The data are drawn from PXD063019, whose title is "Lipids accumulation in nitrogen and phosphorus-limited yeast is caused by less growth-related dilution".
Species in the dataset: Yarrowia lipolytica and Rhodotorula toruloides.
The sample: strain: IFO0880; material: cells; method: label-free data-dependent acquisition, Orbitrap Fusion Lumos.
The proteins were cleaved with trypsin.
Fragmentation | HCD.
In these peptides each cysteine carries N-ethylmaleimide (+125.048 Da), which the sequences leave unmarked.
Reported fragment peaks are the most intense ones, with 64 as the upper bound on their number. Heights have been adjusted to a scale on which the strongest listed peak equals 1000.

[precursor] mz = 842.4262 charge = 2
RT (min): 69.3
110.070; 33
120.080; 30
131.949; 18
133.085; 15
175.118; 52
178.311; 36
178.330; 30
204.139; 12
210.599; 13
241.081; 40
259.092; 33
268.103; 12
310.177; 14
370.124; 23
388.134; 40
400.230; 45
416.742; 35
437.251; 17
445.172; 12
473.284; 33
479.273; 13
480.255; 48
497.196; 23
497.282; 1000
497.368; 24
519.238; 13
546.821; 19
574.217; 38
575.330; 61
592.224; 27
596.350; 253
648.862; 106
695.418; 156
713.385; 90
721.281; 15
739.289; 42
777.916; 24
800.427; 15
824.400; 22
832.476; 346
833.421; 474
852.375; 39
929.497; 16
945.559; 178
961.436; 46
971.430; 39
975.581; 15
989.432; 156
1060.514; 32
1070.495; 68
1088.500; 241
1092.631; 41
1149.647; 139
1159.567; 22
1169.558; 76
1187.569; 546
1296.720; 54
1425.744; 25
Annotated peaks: 175.12 (y1 +R); 400.23 (y3 +PQ); 497.28 (y4 +P); 596.35 (y5 +V); 695.42 (y6 +V); 832.48 (y7 +H); 416.74 (y7^2); 945.56 (y8 +L); 473.28 (y8^2); 1092.63 (y9 +F); 546.82 (y9^2); 1149.65 (y10 +G); 575.33 (y10^2); 1296.72 (y11 +F); 648.86 (y11^2); 713.39 (y12^2 +E); 259.09 (b2 +EE); 388.13 (b3 +E); 592.22 (b5 +FG); 739.29 (b6 +F); 852.38 (b7 +L); 989.43 (b8 +H); 1088.50 (b9 +V); 1187.57 (b10 +V); 479.27 (y4-H2O); 480.26 (y4-NH3); 241.08 (b2-H2O); 370.12 (b3-H2O); 574.22 (b5-H2O); 721.28 (b6-H2O); 971.43 (b8-H2O); 1070.50 (b9-H2O); 1169.56 (b10-H2O); 961.44 (a8); 1060.51 (a9); 833.42 (p-H2O^2); 110.07 (imm H); 120.08 (imm F)
Call: EEEFGFLHVVPPQR
How sure: firm
Alternative assignments: none
PTMs: none
Chemical formula: C78H114N20O22
Precursor mass error: -2.3 ppm
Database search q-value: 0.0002
Neutral mass: 1682.838 Da
Order not fixed by the main ion series: P12-Q13